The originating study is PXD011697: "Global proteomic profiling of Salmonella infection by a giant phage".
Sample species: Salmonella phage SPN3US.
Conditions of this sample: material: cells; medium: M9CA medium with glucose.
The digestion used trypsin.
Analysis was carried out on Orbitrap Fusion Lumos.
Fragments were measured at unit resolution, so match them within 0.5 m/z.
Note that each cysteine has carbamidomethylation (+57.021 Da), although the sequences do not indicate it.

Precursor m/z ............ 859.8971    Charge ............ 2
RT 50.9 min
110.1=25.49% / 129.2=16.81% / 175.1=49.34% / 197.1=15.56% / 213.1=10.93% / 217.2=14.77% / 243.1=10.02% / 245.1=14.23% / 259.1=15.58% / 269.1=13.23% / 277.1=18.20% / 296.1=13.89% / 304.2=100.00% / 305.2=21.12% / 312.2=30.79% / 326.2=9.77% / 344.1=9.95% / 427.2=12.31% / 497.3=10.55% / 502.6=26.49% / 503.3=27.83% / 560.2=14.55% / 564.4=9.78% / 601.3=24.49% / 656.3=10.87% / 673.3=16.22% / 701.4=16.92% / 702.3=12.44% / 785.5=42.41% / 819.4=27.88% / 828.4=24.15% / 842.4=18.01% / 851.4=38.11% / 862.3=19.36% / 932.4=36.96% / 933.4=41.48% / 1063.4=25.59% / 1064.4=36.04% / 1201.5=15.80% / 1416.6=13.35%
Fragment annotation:
y1 +R: 175.1
y2 +E: 304.2
y5 +AQG: 560.2
y6 +L: 673.3
y9 +AST: 932.4
y10 +M: 1063.4
y11++ +H: 601.3
b2 +EM[+15.9949]: 277.1
y3-NH3: 344.1
b2-H2O: 259.1
b5 or y6-NH3: 656.3
imm H: 110.1
Putative IDs: {"EM[+15.9949]LEHMASTLAQGER": "near certain, 98%"}
Modifications: oxidation on M2 | Theoretical neutral mass: 1717.7764 Da | Share of listed intensity explained: 38% | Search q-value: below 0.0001 | Neutral mass: 1717.780 Da | Residues the ladder does not order: E1-M2, L3-E4, A7-T9, A11-G13